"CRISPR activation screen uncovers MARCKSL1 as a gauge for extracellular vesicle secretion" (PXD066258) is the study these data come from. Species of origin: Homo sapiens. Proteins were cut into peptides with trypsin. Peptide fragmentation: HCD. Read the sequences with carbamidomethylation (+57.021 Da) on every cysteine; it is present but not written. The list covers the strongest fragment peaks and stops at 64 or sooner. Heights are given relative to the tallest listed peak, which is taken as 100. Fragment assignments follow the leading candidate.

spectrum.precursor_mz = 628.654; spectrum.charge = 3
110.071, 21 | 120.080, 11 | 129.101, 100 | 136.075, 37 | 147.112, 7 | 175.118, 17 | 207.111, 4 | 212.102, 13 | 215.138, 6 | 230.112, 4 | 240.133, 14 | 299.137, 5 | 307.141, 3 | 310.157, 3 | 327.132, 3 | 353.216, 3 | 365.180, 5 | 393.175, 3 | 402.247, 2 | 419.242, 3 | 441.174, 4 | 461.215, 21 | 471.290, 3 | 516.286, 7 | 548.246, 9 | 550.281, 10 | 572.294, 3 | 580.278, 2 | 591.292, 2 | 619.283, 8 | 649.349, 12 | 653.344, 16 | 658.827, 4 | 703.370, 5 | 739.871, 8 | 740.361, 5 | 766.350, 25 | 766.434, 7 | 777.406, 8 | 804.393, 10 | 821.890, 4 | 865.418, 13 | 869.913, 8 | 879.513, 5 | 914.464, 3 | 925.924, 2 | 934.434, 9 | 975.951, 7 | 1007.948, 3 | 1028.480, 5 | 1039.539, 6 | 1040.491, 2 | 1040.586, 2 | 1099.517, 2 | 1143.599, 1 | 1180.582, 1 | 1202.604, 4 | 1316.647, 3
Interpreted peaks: 175.118 y1 +R, 402.247 y3 +VQ, 516.286 y4 +N, 653.344 y5 +H, 766.434 y6 +I, 879.513 y7 +L, 1039.539 y8 +C, 1202.604 y9 +Y, 1316.647 y10 +N, 658.827 y10++, 740.361 y11++ +Y, 821.890 y12++ +Y, 441.174 YYN internal, 110.071 Imm-H, 136.075 Imm-Y
Best candidate: IKYYNYCLIHNVQR
Probability correct: 99%
Alternatives: none in contention
Mods: only the fixed ones
Chemical formula: C86H130N24O22S
Calculated mass: 1882.9512 Da
Intensity explained: 28%
Bond coverage: 11 of 13
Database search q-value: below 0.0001
Organism: Homo sapiens
Stretches of unproven order: I1-K2, V12-Q13